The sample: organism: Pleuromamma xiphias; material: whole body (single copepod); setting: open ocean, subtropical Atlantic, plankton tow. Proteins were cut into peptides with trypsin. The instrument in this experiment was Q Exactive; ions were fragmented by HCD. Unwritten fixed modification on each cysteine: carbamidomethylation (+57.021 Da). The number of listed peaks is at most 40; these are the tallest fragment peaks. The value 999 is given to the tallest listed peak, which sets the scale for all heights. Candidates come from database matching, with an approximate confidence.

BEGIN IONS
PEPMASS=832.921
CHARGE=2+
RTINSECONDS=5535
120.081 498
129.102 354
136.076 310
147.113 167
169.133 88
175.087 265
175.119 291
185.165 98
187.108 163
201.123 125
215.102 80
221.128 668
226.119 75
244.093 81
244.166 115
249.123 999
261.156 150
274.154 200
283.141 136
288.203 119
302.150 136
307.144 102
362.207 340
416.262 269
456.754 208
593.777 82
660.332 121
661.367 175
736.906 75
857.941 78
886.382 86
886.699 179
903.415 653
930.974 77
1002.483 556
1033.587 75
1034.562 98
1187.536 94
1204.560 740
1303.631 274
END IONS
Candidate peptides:
1. TFLVW[Oxidation]VNEEDQIR	0.45
2. TFLVW[Oxidation]VNEEDQLR	0.45
Interpreted peaks under the best match:
m/z 249.123: b2
m/z 1204.560: y9
m/z 221.128: a2
m/z 903.415: y7
m/z 1002.483: y8
m/z 120.081: F immonium
m/z 362.207: b3
m/z 175.119: y1
m/z 1303.631: y10
m/z 416.262: y3
m/z 274.154: internal-VW[Oxidation]-CO
m/z 302.150: internal-VW[Oxidation]
m/z 660.332: y5
m/z 288.203: y2
m/z 1187.536: y9-NH3
m/z 886.382: y7-NH3
m/z 593.777: y9-H2O^2
m/z 244.093: internal-NE